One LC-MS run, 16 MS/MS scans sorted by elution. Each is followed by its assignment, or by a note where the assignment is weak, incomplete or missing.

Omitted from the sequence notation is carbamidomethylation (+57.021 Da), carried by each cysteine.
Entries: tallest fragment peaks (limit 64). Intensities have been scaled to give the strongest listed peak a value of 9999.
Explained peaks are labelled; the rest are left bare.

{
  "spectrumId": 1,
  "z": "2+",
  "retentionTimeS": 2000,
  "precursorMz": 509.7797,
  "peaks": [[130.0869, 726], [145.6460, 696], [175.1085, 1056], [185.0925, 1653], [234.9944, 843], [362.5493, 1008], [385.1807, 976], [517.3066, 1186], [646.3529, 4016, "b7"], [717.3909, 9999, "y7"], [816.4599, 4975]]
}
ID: STLATATTPR
Confidence in the match: 0.60
Competing matches: anything else, 0.40

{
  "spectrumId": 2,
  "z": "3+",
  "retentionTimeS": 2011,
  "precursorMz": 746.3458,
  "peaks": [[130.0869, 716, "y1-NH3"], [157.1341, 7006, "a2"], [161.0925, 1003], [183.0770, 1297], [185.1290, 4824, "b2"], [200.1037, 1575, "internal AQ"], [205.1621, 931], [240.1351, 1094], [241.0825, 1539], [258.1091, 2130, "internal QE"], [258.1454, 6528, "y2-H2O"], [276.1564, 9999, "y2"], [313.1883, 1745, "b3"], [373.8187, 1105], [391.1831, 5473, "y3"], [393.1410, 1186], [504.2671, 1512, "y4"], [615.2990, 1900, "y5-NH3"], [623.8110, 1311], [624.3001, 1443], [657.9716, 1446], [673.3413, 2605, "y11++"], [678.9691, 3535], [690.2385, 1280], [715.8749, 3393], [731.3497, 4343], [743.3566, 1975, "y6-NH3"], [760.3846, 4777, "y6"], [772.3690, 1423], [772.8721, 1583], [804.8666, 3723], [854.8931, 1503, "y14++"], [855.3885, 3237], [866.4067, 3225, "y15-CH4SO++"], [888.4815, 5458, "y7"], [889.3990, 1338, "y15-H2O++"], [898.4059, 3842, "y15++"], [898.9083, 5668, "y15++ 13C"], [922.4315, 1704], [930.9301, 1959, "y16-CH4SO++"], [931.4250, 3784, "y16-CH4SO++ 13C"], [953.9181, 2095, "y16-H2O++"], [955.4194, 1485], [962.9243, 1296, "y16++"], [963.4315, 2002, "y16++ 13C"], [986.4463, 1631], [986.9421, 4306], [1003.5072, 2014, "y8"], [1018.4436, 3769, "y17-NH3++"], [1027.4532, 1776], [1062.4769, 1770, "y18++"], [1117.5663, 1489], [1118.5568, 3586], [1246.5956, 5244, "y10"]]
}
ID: LAQESTM[Oxidation]DVENDKQQLDEK
Confidence in the match: 0.99
Molecular formula: C90H149N25O39S | Protein's organism: Mus musculus

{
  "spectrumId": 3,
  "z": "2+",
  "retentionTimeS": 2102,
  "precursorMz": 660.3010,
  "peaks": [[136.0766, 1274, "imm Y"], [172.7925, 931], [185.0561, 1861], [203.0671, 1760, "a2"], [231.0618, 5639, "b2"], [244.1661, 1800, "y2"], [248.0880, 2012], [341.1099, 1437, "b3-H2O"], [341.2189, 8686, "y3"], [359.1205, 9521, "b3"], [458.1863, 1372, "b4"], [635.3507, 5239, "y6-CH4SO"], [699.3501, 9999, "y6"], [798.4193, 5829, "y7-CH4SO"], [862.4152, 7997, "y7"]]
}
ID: DDQVYPM[Oxidation]NPPK
Confidence in the match: 0.99
Molecular formula: C57H86N14O20S | Protein's organism: Mus musculus

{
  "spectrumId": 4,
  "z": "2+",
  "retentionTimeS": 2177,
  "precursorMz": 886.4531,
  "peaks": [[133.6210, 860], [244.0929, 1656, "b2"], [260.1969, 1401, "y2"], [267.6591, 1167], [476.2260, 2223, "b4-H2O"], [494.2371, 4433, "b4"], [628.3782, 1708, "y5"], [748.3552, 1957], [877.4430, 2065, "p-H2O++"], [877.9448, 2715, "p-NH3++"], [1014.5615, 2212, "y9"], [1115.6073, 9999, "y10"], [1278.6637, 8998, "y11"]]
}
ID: ENLHYTTVADRPDIK
Confidence in the match: 0.90
Molecular formula: C77H122N22O26

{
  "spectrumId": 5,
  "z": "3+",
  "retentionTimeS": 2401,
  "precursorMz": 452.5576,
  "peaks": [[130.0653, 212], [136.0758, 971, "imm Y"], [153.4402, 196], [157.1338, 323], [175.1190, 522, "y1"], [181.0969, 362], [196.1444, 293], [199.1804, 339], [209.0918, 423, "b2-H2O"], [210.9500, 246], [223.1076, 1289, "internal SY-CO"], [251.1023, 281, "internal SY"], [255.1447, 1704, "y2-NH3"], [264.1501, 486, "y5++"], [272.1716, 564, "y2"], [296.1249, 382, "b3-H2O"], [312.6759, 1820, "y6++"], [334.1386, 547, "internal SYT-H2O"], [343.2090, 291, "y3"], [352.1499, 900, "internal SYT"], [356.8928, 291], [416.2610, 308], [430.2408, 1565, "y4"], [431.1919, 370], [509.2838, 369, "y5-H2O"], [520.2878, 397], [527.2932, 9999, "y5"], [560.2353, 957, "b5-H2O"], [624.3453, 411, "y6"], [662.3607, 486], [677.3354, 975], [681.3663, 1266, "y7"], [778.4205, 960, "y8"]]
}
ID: EPSYTPGPPSAPR
Confidence in the match: 0.99
Molecular formula: C60H90N16O20 | Protein's organism: Mus musculus

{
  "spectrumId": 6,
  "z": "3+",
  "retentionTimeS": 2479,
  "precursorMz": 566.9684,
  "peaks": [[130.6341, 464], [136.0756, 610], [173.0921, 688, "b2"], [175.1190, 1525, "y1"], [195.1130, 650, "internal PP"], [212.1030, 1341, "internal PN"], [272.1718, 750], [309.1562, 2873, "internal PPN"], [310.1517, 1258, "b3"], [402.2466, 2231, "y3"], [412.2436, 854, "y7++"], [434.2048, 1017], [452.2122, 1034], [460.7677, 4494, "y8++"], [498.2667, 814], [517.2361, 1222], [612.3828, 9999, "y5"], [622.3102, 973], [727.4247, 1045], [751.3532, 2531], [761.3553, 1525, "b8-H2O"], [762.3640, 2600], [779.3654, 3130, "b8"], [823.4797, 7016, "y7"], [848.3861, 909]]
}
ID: ATHPPSSTPPNPLLNR
Confidence in the match: 0.90
Molecular formula: C74H119N23O23 | Protein's organism: Mus musculus

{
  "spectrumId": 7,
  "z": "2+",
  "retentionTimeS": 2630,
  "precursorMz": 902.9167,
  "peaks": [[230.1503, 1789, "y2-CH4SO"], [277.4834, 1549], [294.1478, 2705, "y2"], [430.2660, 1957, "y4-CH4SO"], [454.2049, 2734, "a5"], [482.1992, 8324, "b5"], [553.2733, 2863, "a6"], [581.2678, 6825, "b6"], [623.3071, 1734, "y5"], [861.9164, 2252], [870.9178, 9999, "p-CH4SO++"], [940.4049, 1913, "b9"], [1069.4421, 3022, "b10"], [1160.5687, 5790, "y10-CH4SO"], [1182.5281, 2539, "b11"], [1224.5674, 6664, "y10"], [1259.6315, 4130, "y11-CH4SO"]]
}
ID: ASGEHVTEEEIESLM[Oxidation]K
Confidence in the match: 0.90
Molecular formula: C74H121N19O31S | Protein's organism: Mus musculus

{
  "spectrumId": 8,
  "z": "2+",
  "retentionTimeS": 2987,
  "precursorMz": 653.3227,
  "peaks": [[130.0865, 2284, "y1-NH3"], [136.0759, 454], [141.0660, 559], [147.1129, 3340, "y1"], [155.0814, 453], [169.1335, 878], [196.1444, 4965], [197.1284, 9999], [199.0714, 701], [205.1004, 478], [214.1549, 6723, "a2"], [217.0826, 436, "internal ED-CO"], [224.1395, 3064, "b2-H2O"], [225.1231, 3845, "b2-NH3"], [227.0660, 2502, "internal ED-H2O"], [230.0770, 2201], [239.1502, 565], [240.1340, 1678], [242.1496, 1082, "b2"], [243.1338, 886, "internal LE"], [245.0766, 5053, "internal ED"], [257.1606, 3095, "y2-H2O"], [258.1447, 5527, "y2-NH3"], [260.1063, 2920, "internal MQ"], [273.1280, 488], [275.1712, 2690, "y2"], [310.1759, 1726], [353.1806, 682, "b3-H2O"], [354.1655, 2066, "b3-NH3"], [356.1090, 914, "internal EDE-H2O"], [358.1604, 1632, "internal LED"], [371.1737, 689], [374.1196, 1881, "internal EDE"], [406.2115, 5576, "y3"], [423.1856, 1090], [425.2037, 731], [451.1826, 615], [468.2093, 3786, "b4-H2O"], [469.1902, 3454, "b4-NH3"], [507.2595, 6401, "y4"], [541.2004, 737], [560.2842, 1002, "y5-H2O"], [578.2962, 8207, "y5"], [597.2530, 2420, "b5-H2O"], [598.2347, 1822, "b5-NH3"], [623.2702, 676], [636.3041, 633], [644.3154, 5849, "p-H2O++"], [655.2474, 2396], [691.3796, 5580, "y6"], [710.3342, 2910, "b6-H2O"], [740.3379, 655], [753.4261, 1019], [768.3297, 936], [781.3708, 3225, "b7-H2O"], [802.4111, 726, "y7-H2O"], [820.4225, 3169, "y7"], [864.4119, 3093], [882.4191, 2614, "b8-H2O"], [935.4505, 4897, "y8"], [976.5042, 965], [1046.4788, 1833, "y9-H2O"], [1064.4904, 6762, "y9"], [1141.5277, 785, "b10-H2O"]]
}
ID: QLEDELATMQK
Confidence in the match: 0.99
Molecular formula: C54H92N14O21S | Protein's organism: Mus musculus

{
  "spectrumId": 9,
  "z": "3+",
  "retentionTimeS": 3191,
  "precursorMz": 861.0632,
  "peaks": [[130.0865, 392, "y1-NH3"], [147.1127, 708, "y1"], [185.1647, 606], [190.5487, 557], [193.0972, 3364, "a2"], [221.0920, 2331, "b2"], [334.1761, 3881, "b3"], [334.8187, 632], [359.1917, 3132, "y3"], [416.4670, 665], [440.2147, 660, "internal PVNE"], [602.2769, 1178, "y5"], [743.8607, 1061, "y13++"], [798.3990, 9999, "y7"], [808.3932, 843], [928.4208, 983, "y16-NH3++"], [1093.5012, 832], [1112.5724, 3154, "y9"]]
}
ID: GYIVEM[Oxidation]QEEGTTDWKPVNEPDK
Confidence in the match: 0.90
Molecular formula: C112H169N27O41S | Protein's organism: Mus musculus

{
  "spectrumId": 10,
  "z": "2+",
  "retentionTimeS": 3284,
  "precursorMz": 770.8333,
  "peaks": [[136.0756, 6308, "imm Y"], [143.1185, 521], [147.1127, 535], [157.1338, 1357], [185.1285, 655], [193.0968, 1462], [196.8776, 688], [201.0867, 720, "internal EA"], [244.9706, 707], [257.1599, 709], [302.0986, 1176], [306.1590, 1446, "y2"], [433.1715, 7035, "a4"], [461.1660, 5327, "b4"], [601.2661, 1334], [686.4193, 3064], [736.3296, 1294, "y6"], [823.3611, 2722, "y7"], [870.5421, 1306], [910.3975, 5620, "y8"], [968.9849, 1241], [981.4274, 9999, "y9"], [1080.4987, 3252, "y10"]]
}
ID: [Gln->pyro-Glu]-QEGYVASSTEAEMR
Confidence in the match: 0.90
Molecular formula: C63H97N17O26S | Protein's organism: Mus musculus

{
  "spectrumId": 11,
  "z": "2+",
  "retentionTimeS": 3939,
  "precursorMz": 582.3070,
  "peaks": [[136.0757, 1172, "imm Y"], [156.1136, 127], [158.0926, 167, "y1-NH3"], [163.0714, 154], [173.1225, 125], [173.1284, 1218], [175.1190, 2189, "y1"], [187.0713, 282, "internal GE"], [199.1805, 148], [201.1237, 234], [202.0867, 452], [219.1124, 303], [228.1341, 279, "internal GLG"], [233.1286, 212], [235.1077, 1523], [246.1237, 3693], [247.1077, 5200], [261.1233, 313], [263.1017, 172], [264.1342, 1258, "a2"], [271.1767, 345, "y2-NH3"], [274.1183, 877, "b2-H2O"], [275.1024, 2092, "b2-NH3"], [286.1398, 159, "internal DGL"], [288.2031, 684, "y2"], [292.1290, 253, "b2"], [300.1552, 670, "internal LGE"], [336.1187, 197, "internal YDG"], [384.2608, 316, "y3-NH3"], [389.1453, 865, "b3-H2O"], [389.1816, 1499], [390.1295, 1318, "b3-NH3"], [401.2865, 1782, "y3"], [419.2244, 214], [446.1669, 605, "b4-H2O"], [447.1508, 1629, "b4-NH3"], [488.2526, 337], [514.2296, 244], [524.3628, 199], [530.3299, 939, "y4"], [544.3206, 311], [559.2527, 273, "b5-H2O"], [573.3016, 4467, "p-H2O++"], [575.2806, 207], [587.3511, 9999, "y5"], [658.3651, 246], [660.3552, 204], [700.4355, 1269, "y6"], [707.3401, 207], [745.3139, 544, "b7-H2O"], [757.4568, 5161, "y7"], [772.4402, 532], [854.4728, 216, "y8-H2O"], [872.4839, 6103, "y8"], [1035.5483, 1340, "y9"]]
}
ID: QYDGLGELLR
Confidence in the match: 0.99
Molecular formula: C51H82N14O17 | Protein's organism: Mus musculus

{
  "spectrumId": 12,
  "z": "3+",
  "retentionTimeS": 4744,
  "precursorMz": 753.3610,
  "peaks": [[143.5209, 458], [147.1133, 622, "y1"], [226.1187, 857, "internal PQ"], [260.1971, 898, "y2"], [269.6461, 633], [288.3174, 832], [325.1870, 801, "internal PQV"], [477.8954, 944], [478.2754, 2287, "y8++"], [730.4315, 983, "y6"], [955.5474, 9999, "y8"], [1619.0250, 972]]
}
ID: EQEGTESDEGQLPQVLEELK
Confidence in the match: 0.60
Competing matches: anything else, 0.40

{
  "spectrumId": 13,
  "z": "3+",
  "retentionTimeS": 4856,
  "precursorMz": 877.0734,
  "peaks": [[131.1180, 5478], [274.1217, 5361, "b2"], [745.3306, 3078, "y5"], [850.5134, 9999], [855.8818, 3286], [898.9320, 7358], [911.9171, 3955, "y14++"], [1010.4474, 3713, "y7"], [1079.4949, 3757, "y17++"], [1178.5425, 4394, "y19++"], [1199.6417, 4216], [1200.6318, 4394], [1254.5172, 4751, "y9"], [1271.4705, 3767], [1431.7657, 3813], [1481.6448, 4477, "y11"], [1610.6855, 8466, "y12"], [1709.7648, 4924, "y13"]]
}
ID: LCPTTSFLVENLDEHQMYEFR
Confidence in the match: 0.90
Molecular formula: C116H173N29O37S2 | Protein's organism: Mus musculus

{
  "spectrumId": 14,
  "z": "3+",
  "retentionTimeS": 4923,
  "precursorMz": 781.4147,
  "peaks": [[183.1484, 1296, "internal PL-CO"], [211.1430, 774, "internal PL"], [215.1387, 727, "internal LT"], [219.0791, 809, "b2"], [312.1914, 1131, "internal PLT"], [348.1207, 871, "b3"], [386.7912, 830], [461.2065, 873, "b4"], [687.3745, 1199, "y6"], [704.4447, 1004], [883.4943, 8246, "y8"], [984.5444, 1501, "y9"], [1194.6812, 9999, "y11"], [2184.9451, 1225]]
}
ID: M[Oxidation]AEILSGTETVPLTPVAQEALR
Confidence in the match: 0.90
Molecular formula: C101H172N26O35S | Protein's organism: Mus musculus

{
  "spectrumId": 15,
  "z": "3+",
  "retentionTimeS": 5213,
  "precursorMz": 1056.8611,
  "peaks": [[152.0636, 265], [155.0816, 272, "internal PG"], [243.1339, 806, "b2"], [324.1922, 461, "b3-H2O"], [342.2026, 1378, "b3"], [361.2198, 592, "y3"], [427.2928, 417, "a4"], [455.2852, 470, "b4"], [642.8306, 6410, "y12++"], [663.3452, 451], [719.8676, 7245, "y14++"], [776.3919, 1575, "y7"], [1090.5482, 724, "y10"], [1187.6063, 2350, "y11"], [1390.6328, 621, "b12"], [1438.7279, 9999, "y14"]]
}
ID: EIVIYQDDLEGDVQIPGPPTNVQASEVSR
Confidence in the match: 0.90
Molecular formula: C137H218N36O50 | Protein's organism: Mus musculus

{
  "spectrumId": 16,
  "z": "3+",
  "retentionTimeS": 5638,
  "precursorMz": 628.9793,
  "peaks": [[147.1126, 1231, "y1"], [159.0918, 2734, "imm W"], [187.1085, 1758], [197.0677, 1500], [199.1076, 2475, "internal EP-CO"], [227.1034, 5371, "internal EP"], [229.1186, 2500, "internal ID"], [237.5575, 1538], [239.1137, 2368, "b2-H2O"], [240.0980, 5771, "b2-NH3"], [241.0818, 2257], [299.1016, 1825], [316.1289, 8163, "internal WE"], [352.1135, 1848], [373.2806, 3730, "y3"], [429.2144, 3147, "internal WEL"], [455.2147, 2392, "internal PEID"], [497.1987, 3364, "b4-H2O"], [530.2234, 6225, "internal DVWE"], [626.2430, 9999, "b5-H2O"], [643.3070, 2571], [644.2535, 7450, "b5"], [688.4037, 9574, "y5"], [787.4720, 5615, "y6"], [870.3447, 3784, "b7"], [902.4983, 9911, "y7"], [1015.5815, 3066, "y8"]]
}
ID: QQEEEPEIDVWELLK
Confidence in the match: 0.99
Molecular formula: C84H129N19O30 | Protein's organism: Mus musculus

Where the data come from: The biological material was derived from Mus musculus. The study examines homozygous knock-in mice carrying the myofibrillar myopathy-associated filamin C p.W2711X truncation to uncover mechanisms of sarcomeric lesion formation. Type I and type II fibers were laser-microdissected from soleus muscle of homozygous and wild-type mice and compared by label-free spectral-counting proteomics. Sample conditions: material: soleus muscle fiber sarcoplasm, laser-microdissected; extract: tryptic digest. Digested with trypsin. The measurements were made on Q Exactive.